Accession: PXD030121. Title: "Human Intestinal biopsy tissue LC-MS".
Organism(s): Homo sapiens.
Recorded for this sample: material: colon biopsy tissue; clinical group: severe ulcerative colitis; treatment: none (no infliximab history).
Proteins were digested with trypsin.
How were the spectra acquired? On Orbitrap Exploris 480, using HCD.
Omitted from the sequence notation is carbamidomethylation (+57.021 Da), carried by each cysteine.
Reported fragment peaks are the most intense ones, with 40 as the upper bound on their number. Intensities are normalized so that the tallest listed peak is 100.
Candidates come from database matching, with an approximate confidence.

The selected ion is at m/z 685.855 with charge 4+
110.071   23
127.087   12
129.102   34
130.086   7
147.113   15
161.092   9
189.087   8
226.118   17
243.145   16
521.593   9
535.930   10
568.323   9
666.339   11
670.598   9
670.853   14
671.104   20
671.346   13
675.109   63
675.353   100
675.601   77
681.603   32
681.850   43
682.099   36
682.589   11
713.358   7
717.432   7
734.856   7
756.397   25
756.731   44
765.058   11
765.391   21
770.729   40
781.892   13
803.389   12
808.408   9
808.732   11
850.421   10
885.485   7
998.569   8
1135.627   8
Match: TSNKPLMIIHHLDECPHSQALK[Carbamyl]K, probability 30%
Fragment matches:
imm. H: 110.071
y1-H2O: 129.102
y1-NH3: 130.086
y1: 147.113
a2: 161.092
b2: 189.087
y13+++: 535.930
b10++: 568.323
precursor-NH3++++: 681.603
precursor-NH3++++ 13C: 681.850
precursor-NH3++++ 13C2: 682.099
y6: 717.432
y12++: 734.856
y19+++: 770.729
y13++: 803.389
b21+++: 808.408
b8: 885.485
b9: 998.569
b10: 1135.627